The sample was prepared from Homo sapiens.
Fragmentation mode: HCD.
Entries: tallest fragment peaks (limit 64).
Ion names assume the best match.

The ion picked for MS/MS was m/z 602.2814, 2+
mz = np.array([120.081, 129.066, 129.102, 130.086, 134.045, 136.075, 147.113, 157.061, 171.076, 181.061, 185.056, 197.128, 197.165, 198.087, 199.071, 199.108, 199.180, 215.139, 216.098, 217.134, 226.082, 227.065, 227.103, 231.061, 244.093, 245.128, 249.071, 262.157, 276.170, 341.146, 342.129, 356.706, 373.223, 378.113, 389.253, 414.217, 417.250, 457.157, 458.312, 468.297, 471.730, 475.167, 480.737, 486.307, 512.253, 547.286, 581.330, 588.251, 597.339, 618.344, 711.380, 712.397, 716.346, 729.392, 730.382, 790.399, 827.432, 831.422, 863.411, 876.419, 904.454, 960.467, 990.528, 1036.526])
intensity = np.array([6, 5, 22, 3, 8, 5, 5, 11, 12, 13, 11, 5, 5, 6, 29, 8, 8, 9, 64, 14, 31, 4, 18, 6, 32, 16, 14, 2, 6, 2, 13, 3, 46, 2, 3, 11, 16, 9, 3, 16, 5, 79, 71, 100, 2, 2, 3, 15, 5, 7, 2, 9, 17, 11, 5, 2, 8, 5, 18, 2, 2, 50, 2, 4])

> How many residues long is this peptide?
A total of 10 residues.

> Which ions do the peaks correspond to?
internal-PFKI (486.307), y4+ (475.167), y8++ (480.737), a2+ (216.098), y8+ (960.467), internal-PFK (373.223), b2+ (244.093), b2-H2O+ (226.082), internal-EP (227.103), y7+ (863.411), y6+ (716.346), internal-PF (245.128), y5+ (588.251), internal-PF-CO (217.134), y2+ (249.071), internal-PED (342.129), b6+ (729.392), y4-H2O+ (457.157), y1+ (134.045), internal-EP-CO (199.108), F immonium (120.081), internal-FK (276.170), y2-H2O+ (231.061), y8-H2O++ (471.730), b2-NH3+ (227.065), internal-FKI (389.253), b3+ (341.146), b6-H2O+ (711.380), y3+ (378.113)

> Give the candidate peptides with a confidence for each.
NEPFKIPEDD
Assignment confidence: firm

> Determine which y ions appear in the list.
y1, y2, y3, y4, y5, y6, y7 and y8.

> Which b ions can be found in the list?
b2, b3 and b6.